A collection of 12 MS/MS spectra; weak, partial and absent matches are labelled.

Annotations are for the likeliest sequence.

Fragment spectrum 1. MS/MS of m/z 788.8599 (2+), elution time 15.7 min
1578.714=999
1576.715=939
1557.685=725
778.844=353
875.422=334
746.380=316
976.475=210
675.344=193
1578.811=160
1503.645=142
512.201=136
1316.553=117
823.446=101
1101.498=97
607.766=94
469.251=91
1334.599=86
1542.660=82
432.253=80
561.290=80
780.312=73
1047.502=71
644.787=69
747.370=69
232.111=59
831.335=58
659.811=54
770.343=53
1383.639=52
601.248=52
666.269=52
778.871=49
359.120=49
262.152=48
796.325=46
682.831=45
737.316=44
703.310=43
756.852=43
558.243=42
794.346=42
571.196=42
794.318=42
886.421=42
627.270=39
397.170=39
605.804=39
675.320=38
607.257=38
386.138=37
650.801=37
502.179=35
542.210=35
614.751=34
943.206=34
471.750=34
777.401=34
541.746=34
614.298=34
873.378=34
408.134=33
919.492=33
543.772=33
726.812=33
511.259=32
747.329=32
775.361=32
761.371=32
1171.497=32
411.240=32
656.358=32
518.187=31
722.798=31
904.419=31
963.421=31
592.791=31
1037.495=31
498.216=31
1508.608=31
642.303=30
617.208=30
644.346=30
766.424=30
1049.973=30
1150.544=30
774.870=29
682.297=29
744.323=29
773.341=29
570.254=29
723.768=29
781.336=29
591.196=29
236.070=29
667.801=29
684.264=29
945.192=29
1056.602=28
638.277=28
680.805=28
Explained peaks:
262.152 → y2 +SR
432.253 → y4 +GL
561.290 → y5 +E
675.344 → y6 +N
746.380 → y7 +A
875.422 → y8 +E
976.475 → y9 +T
1047.502 → y10 +A
1334.599 → y12 +D[Carbamidomethyl]D
667.801 → y12(2+)
601.248 → b5
831.335 → b7 +TE
1316.553 → y12-18
397.170 → b3-18
512.201 → b4-18
1576.715 → p
359.120 → internal-D[Carbamidomethyl]DA
Matches: {"ELD[Carbamidomethyl]DATEANEGLSR": "55%", "ELDD[Carbamidomethyl]ATEANEGLSR": "15%", "none of these": "30%"}

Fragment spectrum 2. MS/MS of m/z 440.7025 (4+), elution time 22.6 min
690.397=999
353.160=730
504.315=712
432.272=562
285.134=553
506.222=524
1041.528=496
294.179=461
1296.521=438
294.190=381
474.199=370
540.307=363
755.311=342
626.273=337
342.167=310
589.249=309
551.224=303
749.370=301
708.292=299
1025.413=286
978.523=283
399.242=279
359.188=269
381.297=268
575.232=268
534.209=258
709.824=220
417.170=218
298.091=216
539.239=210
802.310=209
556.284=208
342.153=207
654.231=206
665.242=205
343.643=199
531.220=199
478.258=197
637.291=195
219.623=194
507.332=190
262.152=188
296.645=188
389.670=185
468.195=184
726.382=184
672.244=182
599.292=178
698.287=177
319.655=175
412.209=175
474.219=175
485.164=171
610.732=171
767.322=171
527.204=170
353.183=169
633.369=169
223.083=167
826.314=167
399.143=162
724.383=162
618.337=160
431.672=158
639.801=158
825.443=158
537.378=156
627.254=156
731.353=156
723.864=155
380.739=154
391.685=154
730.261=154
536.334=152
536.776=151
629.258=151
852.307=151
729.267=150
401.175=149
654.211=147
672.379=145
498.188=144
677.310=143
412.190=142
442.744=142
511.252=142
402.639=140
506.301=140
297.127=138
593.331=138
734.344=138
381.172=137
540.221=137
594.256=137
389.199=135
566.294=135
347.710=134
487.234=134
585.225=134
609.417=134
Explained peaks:
294.179 → y2 +FK
504.315 → y4 +PI
690.397 → y5 +W
442.744 → y6(2+) +H[Carbamidomethyl]
478.258 → y7(2+) +A
709.824 → y11(2+)
342.153 → b3 +GFH
556.284 → y9-18(2+)
Matches: {"GFHC[Carbamidomethyl]ESSAH[Carbamidomethyl]WPIFK": "30%", "GFHC[Carbamidomethyl]E[Carbamidomethyl]SSAHWPIFK": "5%", "none of these": "65%"}

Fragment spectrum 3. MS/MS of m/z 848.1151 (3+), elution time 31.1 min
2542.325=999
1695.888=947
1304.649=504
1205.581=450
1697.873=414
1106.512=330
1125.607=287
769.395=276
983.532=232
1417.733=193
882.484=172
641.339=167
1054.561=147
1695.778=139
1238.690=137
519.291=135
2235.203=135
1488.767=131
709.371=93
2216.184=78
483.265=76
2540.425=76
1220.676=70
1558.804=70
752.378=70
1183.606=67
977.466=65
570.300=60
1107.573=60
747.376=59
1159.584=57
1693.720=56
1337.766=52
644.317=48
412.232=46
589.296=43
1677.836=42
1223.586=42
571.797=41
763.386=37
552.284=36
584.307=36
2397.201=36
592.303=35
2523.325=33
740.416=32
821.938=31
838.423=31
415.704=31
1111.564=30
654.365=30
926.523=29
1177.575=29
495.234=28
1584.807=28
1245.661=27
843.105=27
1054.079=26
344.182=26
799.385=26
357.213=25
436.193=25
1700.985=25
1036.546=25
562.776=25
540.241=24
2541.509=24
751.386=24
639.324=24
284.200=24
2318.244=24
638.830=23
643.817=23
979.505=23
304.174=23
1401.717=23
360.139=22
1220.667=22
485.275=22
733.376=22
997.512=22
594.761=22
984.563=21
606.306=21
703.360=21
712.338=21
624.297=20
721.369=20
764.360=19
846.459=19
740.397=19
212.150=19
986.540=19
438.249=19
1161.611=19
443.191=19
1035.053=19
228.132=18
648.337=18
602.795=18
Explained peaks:
412.232 → y3 +HQK
483.265 → y4 +A
570.300 → y5 +S
641.339 → y6 +A
769.395 → y7 +Q
882.484 → y8 +L
983.532 → y9 +T
1054.561 → y10 +A
1125.607 → y11 +A
1238.690 → y12 +I
1337.766 → y13 +V
1054.079 → y20(2+)
2235.203 → y21 +Q
2318.244 → y22 +T[Dehydrated]
436.193 → b4
747.376 → b7 +PIT
977.466 → b9 +TE
1106.512 → b10 +E
1205.581 → b11 +V
1304.649 → b12 +V
1417.733 → b13 +I
709.371 → b13(2+)
1488.767 → b14 +A
552.284 → y5-18
751.386 → y7-18
752.378 → y7-17
1036.546 → y10-18
1220.676 → y12-18
415.704 → b8-18(2+)
643.817 → b12-18(2+)
644.317 → b12-17(2+)
821.938 → b16-18(2+)
2542.325 → p
284.200 → internal-VIA
357.213 → internal-IAAT
360.139 → internal-TEE
Matches: {"SHT[Dehydrated]QPITTEEVVIAATLQASAHQK": "45%", "S[Dehydrated]HTQPITTEEVVIAATLQASAHQK": "35%", "none of these": "20%"}

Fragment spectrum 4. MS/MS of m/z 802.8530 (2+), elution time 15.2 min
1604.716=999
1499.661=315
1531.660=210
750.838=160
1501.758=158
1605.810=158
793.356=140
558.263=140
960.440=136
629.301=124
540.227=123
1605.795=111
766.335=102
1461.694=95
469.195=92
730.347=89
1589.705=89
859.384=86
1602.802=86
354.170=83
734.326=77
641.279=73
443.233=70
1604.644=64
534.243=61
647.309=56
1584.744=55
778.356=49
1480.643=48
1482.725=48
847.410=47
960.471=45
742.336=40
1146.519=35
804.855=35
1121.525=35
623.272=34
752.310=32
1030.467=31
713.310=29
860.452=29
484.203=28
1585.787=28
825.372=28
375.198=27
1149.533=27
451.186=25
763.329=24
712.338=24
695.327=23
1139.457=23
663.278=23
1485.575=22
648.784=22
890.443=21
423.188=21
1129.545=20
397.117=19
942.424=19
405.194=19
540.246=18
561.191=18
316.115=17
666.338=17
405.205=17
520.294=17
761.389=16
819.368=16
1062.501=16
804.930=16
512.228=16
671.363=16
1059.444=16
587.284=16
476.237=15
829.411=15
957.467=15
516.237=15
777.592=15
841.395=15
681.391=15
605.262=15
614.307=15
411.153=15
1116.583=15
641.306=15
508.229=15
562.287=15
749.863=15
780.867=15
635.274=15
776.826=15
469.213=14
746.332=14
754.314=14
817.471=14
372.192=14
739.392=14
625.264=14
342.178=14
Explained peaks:
405.194 → y3 +EEK
534.243 → y4 +E
663.278 → y5 +E
734.326 → y6 +A
847.410 → y7 +L
1062.501 → y9 +SQ
1149.533 → y10 +S
746.332 → y13(2+) +AE[Dehydrated]C[Carbamidomethyl]
516.237 → y4-18
829.411 → y7-18
957.467 → y8-18
1604.716 → p
Matches: {"IAE[Dehydrated]C[Carbamidomethyl]SSQLAEEEEK": "35%", "none of these": "65%"}

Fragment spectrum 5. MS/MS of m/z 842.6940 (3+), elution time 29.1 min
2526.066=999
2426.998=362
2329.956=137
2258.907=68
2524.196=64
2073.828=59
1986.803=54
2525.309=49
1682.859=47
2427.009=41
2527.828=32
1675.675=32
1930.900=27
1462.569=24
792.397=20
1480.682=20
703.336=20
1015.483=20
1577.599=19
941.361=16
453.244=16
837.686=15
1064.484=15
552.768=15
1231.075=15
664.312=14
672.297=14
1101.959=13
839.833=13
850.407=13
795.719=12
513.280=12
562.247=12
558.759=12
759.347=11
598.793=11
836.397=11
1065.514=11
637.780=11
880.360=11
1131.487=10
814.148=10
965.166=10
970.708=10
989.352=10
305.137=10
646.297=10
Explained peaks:
759.347 → y8
1462.569 → y14
1577.599 → y15 +D
1986.803 → y18 +YFV
2073.828 → y19 +S
2258.907 → y21 +GQ
2329.956 → y22 +A
2426.998 → y23 +P
453.244 → b5
703.336 → b7 +SY
850.407 → b8 +F
2526.066 → p
Matches: {"VPAGQSYFVDFGSTEC[Carbamidomethyl]SC[Carbamidomethyl]PPGGGK and a sodium ion in place of a proton (+21.982 Da), position not fixed by the fragments": "40%", "none of these": "60%"}

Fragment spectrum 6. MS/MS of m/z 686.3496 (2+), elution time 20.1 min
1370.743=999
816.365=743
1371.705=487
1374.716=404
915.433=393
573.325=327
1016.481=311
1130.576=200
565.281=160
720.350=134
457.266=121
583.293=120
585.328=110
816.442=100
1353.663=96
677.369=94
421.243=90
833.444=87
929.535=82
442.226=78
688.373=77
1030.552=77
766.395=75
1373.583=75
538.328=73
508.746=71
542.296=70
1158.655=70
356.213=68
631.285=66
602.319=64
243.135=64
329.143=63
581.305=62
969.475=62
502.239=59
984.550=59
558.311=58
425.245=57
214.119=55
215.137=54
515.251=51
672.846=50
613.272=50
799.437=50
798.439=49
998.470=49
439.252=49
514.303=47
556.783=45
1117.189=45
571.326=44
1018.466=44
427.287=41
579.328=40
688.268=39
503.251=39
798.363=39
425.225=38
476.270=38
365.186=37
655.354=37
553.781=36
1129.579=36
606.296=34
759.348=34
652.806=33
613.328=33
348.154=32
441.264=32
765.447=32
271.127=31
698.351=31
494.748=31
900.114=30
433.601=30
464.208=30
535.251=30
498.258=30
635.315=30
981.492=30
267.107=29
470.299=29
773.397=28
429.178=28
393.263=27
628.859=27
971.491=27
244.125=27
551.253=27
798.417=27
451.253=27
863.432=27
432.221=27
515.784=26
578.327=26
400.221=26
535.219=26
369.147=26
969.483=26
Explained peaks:
365.186 → y2 +W[Dioxidation]K
502.239 → y3 +H
631.285 → y4 +E
759.348 → y5 +Q
816.365 → y6 +G
915.433 → y7 +V
1016.481 → y8 +T
508.746 → y8(2+)
1129.579 → y9 +L
565.281 → y9(2+)
243.135 → b2 +EL
356.213 → b3 +L
457.266 → b4 +T
348.154 → y2-17
613.272 → y4-18
798.363 → y6-18
998.470 → y8-18
556.783 → y9-17(2+)
439.252 → b4-18
538.328 → b5-18
215.137 → a2
Matches: {"ELLTVGQEHW[Dioxidation]K": "90%"}

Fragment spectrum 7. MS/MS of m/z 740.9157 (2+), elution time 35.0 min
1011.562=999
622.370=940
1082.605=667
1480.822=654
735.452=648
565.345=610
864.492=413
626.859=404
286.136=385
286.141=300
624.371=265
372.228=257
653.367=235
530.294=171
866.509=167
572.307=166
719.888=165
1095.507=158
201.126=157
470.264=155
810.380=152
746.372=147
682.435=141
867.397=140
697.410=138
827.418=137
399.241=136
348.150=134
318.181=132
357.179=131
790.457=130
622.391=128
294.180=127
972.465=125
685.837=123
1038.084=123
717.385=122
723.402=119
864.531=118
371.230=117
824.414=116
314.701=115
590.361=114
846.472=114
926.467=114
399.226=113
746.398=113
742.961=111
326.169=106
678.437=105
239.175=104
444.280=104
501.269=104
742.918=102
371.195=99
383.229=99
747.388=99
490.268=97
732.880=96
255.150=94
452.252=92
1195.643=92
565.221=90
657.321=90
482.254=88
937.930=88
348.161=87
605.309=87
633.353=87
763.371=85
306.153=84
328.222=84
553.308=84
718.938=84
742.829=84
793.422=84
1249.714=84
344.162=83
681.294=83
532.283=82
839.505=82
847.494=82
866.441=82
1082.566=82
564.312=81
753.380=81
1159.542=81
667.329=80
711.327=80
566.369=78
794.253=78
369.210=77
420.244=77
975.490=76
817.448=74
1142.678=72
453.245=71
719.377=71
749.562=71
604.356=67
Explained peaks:
622.370 → y5
735.452 → y6 +I
864.492 → y7 +E
1011.562 → y8 +F
1082.605 → y9 +A
626.859 → y11(2+) +GL
286.141 → b3 +DLG
399.226 → b4 +L
470.264 → b5 +A
746.372 → b7 +FE
452.252 → b5-18
201.126 → a2
371.230 → a4
1480.822 → p
Matches: {"DLGLAFEIPAH[Carbamidomethyl]IK": "70%", "none of these": "30%"}

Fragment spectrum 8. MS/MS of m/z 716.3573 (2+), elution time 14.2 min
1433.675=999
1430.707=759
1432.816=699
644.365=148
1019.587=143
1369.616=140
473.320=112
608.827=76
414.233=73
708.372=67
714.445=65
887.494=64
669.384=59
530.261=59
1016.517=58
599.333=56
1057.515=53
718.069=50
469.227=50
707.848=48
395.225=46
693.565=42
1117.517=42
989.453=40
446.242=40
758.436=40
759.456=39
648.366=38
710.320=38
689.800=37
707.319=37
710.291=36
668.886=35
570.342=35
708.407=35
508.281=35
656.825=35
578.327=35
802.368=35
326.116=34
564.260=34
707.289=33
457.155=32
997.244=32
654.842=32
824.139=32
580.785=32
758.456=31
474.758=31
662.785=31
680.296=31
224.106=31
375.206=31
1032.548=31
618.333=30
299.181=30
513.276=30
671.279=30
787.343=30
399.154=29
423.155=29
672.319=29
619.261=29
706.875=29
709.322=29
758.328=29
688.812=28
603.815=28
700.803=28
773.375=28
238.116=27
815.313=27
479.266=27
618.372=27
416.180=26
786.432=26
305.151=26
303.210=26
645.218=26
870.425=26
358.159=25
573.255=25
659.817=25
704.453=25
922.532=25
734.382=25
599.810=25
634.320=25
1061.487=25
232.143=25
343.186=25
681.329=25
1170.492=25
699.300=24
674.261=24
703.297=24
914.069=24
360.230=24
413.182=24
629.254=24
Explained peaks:
360.230 → y2 +K[Carbamidomethyl]R
473.320 → y3 +L
758.456 → y6 +IGD
887.494 → y7 +E
1016.517 → y8 +E
416.180 → b4
674.261 → b6 +EE
787.343 → b7 +I
570.342 → y4-18
599.810 → y10-17(2+)
399.154 → b4-17
707.848 → p-17(2+)
Matches: {"SEAQEEIGDLK[Carbamidomethyl]R": "25%", "none of these": "75%"}

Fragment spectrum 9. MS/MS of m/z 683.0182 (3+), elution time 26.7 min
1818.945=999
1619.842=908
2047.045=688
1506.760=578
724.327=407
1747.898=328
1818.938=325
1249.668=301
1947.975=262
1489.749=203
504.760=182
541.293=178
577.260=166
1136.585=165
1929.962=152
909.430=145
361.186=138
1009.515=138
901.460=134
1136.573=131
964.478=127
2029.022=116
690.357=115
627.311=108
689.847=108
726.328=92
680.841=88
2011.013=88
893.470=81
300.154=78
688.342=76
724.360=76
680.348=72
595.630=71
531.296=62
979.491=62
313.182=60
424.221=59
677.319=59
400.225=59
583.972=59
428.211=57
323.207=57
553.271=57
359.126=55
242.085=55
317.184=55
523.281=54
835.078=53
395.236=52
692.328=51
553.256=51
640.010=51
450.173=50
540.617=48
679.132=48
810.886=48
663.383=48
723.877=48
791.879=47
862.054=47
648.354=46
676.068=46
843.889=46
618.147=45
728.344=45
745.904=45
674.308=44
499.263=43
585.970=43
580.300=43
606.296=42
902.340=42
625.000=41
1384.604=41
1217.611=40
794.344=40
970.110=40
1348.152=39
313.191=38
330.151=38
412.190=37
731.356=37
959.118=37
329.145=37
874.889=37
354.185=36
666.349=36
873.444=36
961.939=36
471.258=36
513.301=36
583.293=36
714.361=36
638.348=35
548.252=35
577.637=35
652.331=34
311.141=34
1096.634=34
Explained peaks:
361.186 → y3 +GER
577.260 → y5 +SE
724.327 → y6 +F
909.430 → y7 +K[Carbamidomethyl]
504.760 → y8(2+) +V
1136.573 → y9 +Q
1249.668 → y10 +L
689.847 → y11(2+) +E
1506.760 → y12 +Q
1619.842 → y13 +L
1747.898 → y14 +Q
1818.938 → y15 +A
1947.975 → y16 +E
300.154 → b3 +VEA
428.211 → b4 +Q
541.293 → b5 +L
680.841 → y11-18(2+)
1489.749 → y12-17
901.460 → y15-17(2+)
1929.962 → y16-18
523.281 → b5-18
652.331 → b6-17
893.470 → b8-18
513.301 → a5
2047.045 → p
329.145 → internal-EAQ
Matches: {"VEAQLQELQVK[Carbamidomethyl]FSEGER": "90%"}

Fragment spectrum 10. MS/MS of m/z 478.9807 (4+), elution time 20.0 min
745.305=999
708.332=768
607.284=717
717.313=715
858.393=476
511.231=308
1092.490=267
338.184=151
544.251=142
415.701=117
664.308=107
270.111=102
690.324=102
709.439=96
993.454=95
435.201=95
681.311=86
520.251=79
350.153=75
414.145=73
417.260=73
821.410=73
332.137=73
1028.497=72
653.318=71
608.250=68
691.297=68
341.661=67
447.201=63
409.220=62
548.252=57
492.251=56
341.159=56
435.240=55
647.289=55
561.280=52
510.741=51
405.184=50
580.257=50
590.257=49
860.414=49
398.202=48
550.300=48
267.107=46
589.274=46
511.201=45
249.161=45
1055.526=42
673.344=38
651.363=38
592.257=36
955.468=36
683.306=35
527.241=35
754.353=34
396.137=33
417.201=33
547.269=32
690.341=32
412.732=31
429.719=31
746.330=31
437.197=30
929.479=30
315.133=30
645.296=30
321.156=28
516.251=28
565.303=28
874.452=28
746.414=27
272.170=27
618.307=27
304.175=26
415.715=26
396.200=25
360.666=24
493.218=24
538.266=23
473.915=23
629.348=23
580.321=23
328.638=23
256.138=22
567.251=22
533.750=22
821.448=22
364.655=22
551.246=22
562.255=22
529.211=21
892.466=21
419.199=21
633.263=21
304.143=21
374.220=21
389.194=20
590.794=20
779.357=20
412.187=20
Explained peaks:
338.184 → y2 +YR
409.220 → y3 +A
492.251 → y4 +T[Dehydrated]
607.284 → y5 +D
304.143 → y5(2+)
708.332 → y6 +T
821.410 → y7 +I
892.466 → y8 +A
1055.526 → y9 +Y
267.107 → b2 +HE
414.145 → b3 +M[Oxidation]
511.201 → b4 +P
608.250 → b5 +P
745.305 → b6 +H
858.393 → b7 +I
511.231 → b8(2+) +Y
341.159 → b8(3+)
1092.490 → b9 +A
580.257 → b15(3+)
321.156 → y2-17
589.274 → y5-18
590.257 → y5-17
690.324 → y6-18
691.297 → y6-17
874.452 → y8-18
396.137 → b3-18
447.201 → b4-64
544.251 → b5-64
681.311 → b6-64
1028.497 → b9-64
779.357 → b14-18(2+)
717.313 → a6
270.111 → internal-DT[Dehydrated]A
Matches: {"HEM[Oxidation]PPHIYAITDT[Dehydrated]AYR": "80%", "HEM[Oxidation]PPHIYAITD[Dehydrated]TAYR": "10%"}

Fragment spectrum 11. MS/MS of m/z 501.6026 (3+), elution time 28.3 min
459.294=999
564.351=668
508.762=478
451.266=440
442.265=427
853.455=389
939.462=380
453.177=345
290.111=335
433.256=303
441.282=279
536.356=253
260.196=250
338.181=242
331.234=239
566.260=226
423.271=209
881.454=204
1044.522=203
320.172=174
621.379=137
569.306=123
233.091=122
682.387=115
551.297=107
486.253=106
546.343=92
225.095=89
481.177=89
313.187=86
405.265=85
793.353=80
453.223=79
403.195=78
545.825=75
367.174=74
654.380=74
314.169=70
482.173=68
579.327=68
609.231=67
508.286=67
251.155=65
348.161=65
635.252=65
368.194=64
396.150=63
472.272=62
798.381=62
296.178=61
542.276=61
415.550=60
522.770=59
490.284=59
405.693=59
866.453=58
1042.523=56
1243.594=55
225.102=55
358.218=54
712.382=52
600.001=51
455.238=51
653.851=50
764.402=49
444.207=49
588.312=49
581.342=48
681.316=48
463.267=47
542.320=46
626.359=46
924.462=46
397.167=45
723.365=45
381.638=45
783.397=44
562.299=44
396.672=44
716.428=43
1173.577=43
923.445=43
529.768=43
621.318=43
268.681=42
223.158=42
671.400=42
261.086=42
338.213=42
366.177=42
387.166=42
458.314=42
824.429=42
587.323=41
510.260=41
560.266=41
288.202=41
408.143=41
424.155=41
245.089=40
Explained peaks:
260.196 → y2 +IK
331.234 → y3 +A
459.294 → y4 +Q
939.462 → y8
338.181 → b3 +LHS
451.266 → b4 +L
564.351 → b5 +L
621.379 → b6 +G
881.454 → b8 +D[Dehydrated]Y
1044.522 → b9 +Y
522.770 → b9(2+)
1243.594 → b11 +QA
441.282 → y4-18
442.265 → y4-17
320.172 → b3-18
433.256 → b4-18
546.343 → b5-18
223.158 → a2
423.271 → a4
536.356 → a5
853.455 → a8
233.091 → internal-D[Dehydrated]Y-28
261.086 → internal-D[Dehydrated]Y
313.187 → internal-QAI
Matches: {"LHSLLGD[Dehydrated]YYQAIK": "85%", "none of these": "15%"}

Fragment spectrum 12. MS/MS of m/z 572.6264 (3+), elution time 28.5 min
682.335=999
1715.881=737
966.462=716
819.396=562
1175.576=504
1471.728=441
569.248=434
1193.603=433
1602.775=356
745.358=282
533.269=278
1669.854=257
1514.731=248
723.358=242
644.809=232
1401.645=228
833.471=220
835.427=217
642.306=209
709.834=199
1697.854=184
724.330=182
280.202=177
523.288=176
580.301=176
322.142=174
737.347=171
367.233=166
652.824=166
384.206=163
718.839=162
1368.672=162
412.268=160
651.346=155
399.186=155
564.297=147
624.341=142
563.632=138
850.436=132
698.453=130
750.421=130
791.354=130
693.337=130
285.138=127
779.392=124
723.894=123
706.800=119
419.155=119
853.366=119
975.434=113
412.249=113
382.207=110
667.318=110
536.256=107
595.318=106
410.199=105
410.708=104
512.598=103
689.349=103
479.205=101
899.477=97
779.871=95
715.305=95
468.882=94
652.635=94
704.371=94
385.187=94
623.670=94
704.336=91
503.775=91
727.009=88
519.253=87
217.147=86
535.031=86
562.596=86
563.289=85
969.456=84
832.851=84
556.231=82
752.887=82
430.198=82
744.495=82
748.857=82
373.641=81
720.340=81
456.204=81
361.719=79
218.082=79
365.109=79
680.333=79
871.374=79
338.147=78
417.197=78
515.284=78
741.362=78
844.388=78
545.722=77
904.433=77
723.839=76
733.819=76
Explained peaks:
569.248 → y4
682.335 → y5 +I
819.396 → y6 +H
410.199 → y6(2+)
966.462 → y7 +F
533.269 → y8(2+) +V
1193.603 → y9 +Q
652.824 → y10(2+) +Q[Ammonia-loss]
709.834 → y11(2+) +N
745.358 → y12(2+) +A
1602.775 → y13 +L
412.249 → b4
523.288 → b5 +Q[Ammonia-loss]
651.346 → b6 +Q
750.421 → b7 +V
1175.576 → y9-18
1401.645 → y11-17
280.202 → b3-18
1715.881 → p
384.206 → internal-VFH
Matches: {"LLANQ[Ammonia-loss]QVFHISC[Carbamidomethyl]FR": "75%", "LLAN[Ammonia-loss]QQVFHISC[Carbamidomethyl]FR": "10%", "LLANQQ[Ammonia-loss]VFHISC[Carbamidomethyl]FR": "5%"}

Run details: Species of origin: Mus musculus. Sample conditions: material: bone marrow myeloma cells; treatment: immunoprecipitation with anti-YBX1 antibody; extract: YBX1 immunoprecipitate, in-gel trypsin digest. Protease: trypsin. The peptide ions were fragmented by CID; the mass spectrometer was Q Exactive HF.